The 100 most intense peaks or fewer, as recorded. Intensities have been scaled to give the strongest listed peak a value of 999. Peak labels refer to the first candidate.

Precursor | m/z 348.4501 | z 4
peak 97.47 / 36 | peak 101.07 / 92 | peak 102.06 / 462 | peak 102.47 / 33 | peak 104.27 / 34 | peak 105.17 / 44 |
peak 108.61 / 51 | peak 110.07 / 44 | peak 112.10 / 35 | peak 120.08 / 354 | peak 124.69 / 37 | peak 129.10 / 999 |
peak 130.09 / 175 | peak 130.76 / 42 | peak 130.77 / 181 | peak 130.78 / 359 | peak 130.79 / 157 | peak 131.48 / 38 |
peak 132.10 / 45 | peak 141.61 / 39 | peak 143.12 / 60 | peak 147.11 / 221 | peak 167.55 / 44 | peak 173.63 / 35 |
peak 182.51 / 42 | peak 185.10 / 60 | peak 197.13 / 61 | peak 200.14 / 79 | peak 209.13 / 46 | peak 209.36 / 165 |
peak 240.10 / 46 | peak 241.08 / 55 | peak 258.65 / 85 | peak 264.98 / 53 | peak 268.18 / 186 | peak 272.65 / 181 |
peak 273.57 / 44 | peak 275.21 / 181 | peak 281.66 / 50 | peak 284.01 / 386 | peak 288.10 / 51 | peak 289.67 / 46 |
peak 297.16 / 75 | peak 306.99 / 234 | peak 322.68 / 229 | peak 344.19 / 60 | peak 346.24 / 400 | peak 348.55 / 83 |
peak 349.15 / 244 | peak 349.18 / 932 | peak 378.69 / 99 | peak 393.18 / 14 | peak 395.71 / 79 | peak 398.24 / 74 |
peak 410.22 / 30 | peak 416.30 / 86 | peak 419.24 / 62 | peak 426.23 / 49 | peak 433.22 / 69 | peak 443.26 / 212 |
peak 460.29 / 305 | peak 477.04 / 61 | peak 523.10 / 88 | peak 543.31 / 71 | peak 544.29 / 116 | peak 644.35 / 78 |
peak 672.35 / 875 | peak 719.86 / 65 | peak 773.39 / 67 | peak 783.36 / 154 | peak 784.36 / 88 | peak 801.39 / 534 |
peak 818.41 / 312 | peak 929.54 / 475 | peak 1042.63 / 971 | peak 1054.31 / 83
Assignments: 147.11 y1 +K, 275.21 y2 +K, 346.24 y3 +A, 173.63 y3 2+, 460.29 y4 +N, 818.41 b6, 129.10 y1-H2O, 130.09 y1-NH3, 443.26 y4-NH3, 268.18 b2-NH3, 543.31 b4-H2O, 544.29 b4-NH3, 272.65 b4-NH3 2+, 672.35 b5-NH3, 801.39 b6-NH3, 344.19 precursor-NH3 4+, 433.22 internal RFE, 101.07 Imm-Q, 102.06 Imm-E, 120.08 Imm-F
Candidate peptides:
* KRFEQEINAKK, probability 99%
PTMs: none
Formula: C61H103N19O18
Calculated monoisotopic mass: 1389.7728 Da
Precursor error: -1.1 ppm
Explained intensity: 46%
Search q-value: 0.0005
Source protein: Serine/threonine-protein kinase 10 (STK10, O94804)
Observed mass: 1389.771 Da
Order not fixed by the main ion series: K1-E6

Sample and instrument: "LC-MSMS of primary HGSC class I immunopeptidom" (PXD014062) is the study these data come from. This sample is of Homo sapiens origin. The sample: material: ovarian tumor tissue; clinical group: high-grade serous ovarian carcinoma; extract: MHC class I immunoprecipitated peptides (W6/32). No protease step here; the peptides were measured undigested. The data come from Q Exactive HF.